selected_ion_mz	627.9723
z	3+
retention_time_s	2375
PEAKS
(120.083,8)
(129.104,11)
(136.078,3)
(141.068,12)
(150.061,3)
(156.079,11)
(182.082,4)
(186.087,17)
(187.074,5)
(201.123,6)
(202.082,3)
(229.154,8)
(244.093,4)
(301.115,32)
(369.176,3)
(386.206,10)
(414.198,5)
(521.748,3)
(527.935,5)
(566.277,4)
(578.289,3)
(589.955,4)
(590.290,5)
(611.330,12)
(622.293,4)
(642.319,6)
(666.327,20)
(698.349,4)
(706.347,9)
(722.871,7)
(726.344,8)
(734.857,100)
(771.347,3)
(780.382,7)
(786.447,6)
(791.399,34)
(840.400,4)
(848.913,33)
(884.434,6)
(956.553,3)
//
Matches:
  GGADIGQQIRDLERGC[+57.0215]H, 99%
Calculated mass: 1880.8911 Da; Intensity explained: 69%; Bonds covered: 9 of 16; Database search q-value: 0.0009; Measured neutral mass: 1880.895 Da; Order not shown by the fragments: R10-C16
What each peak is: y12^2 = 734.857; y13^2 = 791.399; y14^2 = 848.913; b4 = 301.115; b3 = 186.087; y1 = 156.079; a5 = 386.206; y11^2 = 706.347; y12-NH3^2 = 726.344; y15^2 = 884.434; y10^2 = 642.319; b5 = 414.198; y15^3 iso1 = 590.290; y14^3 = 566.277; y14-NH3^2 = 840.400; int. GAD = 244.093; parent-NH3^3 = 622.293; y15^3 = 589.955; y8^2 = 521.748; y9^2 = 578.289

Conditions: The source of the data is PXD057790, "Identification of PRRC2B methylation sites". Source organism: Homo sapiens. Anti-HA immunoprecipitation from HEK 293T cells; S-trap digestion with chymotrypsin, reduction and alkylation, Oasis HLB cleanup; nanoAcquity nanoLC on Q Exactive Plus, DDA Top10; Proteome Discoverer search for arginine methylation. Conditions of this sample: strain: HEK 293T; extract: chymotrypsin digest. The sample was digested using chymotrypsin. The spectra were recorded with HCD fragmentation.